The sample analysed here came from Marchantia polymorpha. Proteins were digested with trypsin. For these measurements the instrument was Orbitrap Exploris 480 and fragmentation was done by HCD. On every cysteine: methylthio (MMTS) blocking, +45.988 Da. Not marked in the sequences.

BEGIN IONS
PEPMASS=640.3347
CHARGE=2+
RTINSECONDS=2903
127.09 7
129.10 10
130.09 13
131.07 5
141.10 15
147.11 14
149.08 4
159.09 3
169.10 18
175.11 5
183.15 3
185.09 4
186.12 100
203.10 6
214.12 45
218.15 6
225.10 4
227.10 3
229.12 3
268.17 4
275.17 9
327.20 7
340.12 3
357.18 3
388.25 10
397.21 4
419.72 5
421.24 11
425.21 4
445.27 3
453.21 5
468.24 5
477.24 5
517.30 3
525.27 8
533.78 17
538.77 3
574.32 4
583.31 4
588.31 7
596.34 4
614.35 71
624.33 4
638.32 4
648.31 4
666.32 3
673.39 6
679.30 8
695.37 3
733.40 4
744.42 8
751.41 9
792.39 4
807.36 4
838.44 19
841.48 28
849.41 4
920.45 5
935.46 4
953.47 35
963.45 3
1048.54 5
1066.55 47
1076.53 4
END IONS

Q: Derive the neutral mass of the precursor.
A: By the relation M = (m/z − 1.00728) × 2, M is 1278.655 Da.

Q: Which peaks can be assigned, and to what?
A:
ion	m/z
a2	186.12
y6	614.35
y10	1066.55
b2	214.12
y9	953.47
y8	838.44
y10++	533.78
y1	147.11
y1-NH3	130.09
y1-H2O	129.10
y4	388.25
y7	751.41
y3	275.17
y10-NH3++	525.27
b3	327.20
y2	218.15
LDSH internal	453.21
y9++	477.24
y8++	419.72
PELGA internal	468.24
y10-H2O	1048.54
y7-H2O	733.40
y11++	583.31
y6-H2O	596.34
PELG internal	397.21
SH internal	225.10
y9-H2O	935.46
b6-H2O	648.31
a6	638.32
b6	666.32
y5	517.30
DSH internal	340.12
PE internal	227.10
LD internal	229.12

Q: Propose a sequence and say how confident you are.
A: NVLDSHPELGAK (confidence 0.99)